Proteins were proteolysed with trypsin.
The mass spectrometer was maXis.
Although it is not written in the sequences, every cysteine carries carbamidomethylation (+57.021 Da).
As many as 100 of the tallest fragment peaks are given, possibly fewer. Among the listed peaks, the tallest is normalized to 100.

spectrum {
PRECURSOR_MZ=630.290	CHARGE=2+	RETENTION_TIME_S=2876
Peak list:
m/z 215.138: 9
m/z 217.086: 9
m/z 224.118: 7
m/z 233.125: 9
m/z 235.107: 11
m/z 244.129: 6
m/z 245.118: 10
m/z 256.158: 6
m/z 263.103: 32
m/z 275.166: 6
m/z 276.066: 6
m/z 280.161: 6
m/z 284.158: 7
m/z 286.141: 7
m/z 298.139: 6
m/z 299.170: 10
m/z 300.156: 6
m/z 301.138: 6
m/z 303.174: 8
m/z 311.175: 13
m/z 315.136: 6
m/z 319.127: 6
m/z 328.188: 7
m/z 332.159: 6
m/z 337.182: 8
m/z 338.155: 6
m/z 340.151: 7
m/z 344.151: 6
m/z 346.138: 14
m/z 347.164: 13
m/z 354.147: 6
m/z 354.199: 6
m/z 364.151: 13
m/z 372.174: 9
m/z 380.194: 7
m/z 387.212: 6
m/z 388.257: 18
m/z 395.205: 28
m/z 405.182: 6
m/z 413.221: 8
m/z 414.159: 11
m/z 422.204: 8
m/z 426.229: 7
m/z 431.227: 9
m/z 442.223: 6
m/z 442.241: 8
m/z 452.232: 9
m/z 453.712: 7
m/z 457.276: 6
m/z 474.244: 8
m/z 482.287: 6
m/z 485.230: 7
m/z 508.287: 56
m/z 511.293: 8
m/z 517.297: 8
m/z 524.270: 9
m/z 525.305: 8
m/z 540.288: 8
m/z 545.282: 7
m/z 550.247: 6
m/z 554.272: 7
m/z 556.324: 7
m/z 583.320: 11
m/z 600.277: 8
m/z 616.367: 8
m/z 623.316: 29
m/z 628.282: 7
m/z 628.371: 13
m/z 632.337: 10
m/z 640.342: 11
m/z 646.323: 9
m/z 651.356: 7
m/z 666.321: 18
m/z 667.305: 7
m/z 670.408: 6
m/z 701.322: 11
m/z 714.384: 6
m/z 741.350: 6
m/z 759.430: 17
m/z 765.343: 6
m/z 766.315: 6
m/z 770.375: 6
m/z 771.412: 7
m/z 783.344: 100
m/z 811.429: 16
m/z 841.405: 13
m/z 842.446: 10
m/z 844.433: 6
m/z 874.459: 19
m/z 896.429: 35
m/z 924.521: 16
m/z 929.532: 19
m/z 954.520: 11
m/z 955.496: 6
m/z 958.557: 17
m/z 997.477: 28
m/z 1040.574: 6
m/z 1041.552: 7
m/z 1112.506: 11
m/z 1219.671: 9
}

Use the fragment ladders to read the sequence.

Precursor: m/z 630.290; charge: 2+; neutral mass: 1258.565 Da.

y-ion ladder, read starting at the C-terminus, from H2O plus a proton (19.018):
y(n) 395.205: +376.187 = an unread stretch
y(n) 508.287: +113.082 = L/I
y(n) 623.316: +115.029 = D
y(n) 783.344: +160.028 = C(+57.02)
y(n) 896.429: +113.085 = L/I
y(n) 997.477: +101.048 = T
y(n) 1112.506: +115.029 = D
From the last y ion up to MH+: 147.07 = F

b ions, from the N-terminus, starting at a proton (1.007):
b2 263.103: +262.096 = a gap that fits D + F, or M + M (order open)
b3 364.151: +101.048 = T

Partial sequence: FDTLCDL[gap 376.187]. Any L could be I.

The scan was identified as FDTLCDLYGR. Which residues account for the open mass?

The gap of 376.187 is YGR, calculated 376.186.
Total: 1258.565 Da calculated, 1258.565 Da from the precursor.

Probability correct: 0.99
Peak identities:
235.107 → a2
263.103 → b2
346.138 → b3-H2O
364.151 → b3
395.205 → y3
508.287 → y4
623.316 → y5
766.315 → y6-NH3
783.344 → y6
896.429 → y7
997.477 → y8
1112.506 → y9